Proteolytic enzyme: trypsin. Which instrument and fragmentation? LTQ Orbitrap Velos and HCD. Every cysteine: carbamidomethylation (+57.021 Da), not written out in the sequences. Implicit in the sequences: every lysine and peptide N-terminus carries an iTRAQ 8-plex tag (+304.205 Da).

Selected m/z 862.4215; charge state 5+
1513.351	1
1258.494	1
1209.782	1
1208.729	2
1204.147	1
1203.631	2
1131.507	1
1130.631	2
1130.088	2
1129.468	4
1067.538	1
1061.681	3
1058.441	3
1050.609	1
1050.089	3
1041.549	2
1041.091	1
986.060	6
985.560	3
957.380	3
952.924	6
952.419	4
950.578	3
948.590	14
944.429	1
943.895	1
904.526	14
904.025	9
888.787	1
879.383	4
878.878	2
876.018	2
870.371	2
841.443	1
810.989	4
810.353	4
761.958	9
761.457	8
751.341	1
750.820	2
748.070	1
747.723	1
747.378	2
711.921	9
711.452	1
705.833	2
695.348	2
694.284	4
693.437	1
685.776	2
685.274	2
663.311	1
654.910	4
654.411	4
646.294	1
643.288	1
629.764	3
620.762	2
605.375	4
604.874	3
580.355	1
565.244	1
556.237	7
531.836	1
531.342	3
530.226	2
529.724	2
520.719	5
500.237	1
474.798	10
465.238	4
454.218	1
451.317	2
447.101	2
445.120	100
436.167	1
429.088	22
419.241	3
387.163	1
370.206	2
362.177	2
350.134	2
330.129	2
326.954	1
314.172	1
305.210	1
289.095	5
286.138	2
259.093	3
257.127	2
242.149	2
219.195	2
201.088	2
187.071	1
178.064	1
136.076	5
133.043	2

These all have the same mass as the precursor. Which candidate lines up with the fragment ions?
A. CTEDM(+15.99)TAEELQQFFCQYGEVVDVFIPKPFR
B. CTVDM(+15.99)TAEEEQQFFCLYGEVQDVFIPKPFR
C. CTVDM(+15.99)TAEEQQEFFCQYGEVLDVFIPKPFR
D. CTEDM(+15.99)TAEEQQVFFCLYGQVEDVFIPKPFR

Option A. Matched b and y ions stand at 20 for A, 10 for B, 10 for C and 16 for D.

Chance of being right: 99%
Assigned peaks: y5 = 948.590, y13(2+)+i = 904.526, y5(2+) = 474.798, y10(2+)+i = 761.958, y13(2+) = 904.025, y9(2+) = 711.921, y10(2+) = 761.457, y14(2+)+i = 986.060, imm. Y = 136.076, y11(2+) = 810.989, b4 = 810.353, b1 = 465.238, y8(2+)+i = 654.910, y7(2+)+i = 605.375, y8(2+) = 654.411, b7 = 1129.468, b6 = 1058.441, y14(2+) = 985.560, y6 = 1061.681, y3 = 419.241, b5 = 957.380, y6(2+) = 531.342, y7(2+) = 604.874, b3 = 695.348, internal AEE = 330.129, y7 = 1208.729, imm. C(cam) = 133.043, internal GEV = 286.138, internal LQQ = 370.206, internal YGE = 350.134, internal FCQ = 436.167, internal VVD = 314.172, tag ion = 305.210, internal EELQ = 500.237, y15-NH3(2+) = 1041.091, b8 = 1258.494, y6(2+)+i = 531.836